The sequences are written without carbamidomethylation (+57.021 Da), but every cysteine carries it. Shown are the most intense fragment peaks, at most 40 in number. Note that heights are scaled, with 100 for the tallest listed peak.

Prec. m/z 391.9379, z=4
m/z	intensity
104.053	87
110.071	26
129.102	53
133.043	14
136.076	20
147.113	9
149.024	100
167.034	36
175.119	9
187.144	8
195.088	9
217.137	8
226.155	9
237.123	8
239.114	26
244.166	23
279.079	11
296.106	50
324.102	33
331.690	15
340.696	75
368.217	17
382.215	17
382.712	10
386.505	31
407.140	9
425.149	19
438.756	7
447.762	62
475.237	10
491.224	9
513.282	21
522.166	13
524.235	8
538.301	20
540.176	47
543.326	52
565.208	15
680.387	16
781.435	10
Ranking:
- CYTDMITHGNKPK (very high)
Modified residues: only the fixed ones
Error: +3.3 ppm
Explained intensity: 69%
Bonds covered: 9 of 12
Measured neutral mass: 1563.722 Da
Order taken from the database: C1-Y2, G9-K11
Fragment ions: {"104.053": "imm M", "110.071": "imm H", "129.102": "y1-H2O+", "133.043": "a1+", "136.076": "imm Y", "147.113": "y1+", "195.088": "int(HG)", "226.155": "y2-H2O+", "239.114": "int(TH)", "244.166": "y2+", "296.106": "a2+", "324.102": "b2+", "340.696": "y6++", "382.215": "y7-H2O++", "407.140": "b3-H2O+", "425.149": "b3+", "438.756": "y8-H2O++", "447.762": "y8++", "513.282": "y9++", "522.166": "b4-H2O+", "540.176": "b4+", "543.326": "y5+", "680.387": "y6+", "781.435": "y7+"}

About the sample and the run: Experimental condition: material: tempeh; extract: SDS lysate, S-Trap tryptic peptides. The enzyme used for digestion was trypsin. MS/MS on Orbitrap Exploris 480, fragmentation by HCD.